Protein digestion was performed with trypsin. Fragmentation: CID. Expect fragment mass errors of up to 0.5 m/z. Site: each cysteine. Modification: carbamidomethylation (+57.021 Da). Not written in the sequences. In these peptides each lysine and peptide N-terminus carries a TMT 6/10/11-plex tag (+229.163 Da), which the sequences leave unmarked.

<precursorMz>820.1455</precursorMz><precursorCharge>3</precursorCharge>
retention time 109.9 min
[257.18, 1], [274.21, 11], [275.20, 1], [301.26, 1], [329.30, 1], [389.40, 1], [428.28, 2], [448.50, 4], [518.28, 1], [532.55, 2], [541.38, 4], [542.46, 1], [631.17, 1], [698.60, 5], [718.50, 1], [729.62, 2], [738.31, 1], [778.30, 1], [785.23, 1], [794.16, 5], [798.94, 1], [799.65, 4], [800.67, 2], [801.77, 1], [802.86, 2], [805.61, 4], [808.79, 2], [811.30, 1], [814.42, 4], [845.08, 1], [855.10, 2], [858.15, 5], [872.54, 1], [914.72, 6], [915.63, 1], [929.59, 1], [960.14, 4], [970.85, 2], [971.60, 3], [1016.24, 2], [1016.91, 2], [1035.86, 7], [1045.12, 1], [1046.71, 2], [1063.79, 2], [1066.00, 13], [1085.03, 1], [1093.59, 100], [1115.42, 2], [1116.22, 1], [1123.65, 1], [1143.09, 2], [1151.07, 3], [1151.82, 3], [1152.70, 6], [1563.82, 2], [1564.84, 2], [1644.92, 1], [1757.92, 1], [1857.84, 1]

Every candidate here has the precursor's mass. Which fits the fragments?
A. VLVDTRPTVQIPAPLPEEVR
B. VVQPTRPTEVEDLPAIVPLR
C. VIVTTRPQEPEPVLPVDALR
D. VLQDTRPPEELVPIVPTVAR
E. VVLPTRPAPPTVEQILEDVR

E.

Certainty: secure
Fragment annotation: 274.21 y2; 698.60 y12++; 1563.82 y14; 1016.24 y18++; 1066.00 y19++; 428.28 b2; 541.38 b3; 448.50 b6++; 729.62 b12++; 794.16 b13++; 858.15 b14++; 914.72 b15++; 1093.59 b18++; 1046.71 b8-NH3; 814.42 precursor-H2O+++; 542.46 b3 13C; 1564.84 y14 13C